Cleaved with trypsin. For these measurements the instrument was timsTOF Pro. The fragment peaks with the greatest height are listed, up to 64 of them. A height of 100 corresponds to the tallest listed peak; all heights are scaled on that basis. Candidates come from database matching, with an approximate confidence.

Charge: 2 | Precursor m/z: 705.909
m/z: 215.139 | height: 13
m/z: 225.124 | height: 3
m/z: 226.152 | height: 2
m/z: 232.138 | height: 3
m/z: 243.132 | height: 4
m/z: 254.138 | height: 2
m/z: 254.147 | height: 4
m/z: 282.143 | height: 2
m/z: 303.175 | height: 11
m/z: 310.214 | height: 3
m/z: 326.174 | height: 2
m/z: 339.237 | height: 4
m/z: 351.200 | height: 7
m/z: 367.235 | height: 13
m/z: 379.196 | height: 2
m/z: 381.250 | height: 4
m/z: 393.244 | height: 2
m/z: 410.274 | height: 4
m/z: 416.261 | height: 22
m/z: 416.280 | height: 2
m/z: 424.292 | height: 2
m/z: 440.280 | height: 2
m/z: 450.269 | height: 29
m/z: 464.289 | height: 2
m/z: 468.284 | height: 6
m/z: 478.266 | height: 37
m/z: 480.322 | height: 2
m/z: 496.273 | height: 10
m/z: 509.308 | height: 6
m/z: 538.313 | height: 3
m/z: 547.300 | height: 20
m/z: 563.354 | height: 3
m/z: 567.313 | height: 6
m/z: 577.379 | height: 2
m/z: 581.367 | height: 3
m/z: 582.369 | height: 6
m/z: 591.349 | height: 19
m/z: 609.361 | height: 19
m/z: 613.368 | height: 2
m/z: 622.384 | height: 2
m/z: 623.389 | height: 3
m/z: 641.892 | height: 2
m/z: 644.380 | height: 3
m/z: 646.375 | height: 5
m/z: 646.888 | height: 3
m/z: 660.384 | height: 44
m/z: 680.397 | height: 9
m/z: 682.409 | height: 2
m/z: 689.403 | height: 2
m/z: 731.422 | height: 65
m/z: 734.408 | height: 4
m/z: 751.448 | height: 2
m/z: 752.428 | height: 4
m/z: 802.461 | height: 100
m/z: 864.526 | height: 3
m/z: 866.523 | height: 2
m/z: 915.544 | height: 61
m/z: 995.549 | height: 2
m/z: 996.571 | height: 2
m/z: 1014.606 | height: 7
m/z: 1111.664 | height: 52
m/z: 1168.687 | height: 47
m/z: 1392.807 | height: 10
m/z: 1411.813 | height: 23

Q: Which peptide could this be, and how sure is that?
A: ELGPVLAALMLAGR (0.99)

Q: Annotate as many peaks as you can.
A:
y2 +GR	232.138
y3 +A	303.175
y4 +L	416.261
y5 +M	547.300
y6 +L	660.384
y7 +A	731.422
y8 +A	802.461
y9 +L	915.544
y10 +V	1014.606
y11 +P	1111.664
y12 +G	1168.687
b2 +EL	243.132
b5 +GPV	496.273
b6 +L	609.361
b7 +A	680.397
b9 +AL	864.526
b10 +M	995.549
b2-H2O	225.124
b3-H2O	282.143
b4-H2O	379.196
b5-H2O	478.266
b6-H2O	591.349
a2	215.139
a5	468.284
a6	581.367
internal-GPV	254.147
internal-PVL	310.214
internal-LGPV	367.235
internal-PVLA	381.250

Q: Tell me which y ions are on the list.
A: y2, y3, y4, y5, y6, y7, y8, y9, y10, y11 and y12.

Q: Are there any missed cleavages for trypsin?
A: No, none.